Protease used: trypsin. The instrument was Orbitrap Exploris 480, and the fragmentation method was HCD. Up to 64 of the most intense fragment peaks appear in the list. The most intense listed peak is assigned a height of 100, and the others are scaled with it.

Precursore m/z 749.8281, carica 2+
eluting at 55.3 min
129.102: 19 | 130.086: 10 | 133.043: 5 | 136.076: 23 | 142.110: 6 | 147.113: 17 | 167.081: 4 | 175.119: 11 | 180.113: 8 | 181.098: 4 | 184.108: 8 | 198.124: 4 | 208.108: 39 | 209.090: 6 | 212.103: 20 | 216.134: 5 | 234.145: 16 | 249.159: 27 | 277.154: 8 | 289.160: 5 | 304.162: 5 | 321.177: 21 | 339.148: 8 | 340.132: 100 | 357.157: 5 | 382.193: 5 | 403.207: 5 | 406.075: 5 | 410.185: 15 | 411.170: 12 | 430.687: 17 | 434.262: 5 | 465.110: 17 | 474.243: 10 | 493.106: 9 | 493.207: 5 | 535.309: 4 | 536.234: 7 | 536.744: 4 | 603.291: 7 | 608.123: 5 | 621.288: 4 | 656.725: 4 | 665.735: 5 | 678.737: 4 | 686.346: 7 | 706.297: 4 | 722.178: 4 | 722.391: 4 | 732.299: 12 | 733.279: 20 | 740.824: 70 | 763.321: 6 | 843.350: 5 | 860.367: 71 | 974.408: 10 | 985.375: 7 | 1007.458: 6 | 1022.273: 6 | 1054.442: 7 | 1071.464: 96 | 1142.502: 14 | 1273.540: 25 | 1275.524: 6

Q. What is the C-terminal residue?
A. R, arginine.

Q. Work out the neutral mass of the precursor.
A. The expression (m/z − 1.00728) × 2 evaluates to 1497.642 Da.

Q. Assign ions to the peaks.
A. 340.132 [b3-NH3], 1071.464 [y10], 860.367 [y8], 740.824 [p-H2O^2+], 208.108 [b2-H2O], 1273.540 [y12], 212.103 [internal PN], 430.687 [y8^2+], 410.185 [b4-H2O], 1142.502 [y11], 411.170 [b4-NH3], 175.119 [y1], 974.408 [y9], 474.243 [y5], 184.108 [internal PN-CO], 339.148 [b3-H2O], 1054.442 [y10-NH3], 603.291 [y6], 536.234 [y10^2+], 209.090 [b2-NH3], 763.321 [y7], 357.157 [b3], 289.160 [y3], 403.207 [y4], 843.350 [y8-NH3], 133.043 [imm. C(cam)], 621.288 [b6-H2O], 198.124 [a2]

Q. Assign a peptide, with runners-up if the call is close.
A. QPMAPNPC(cam)EANGGR (confidence 0.99)

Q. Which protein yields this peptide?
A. Prolow-density lipoprotein receptor-related protein 1 (Lrp1, Q91ZX7), residues 1534 to 1547.

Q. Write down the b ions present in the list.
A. b3.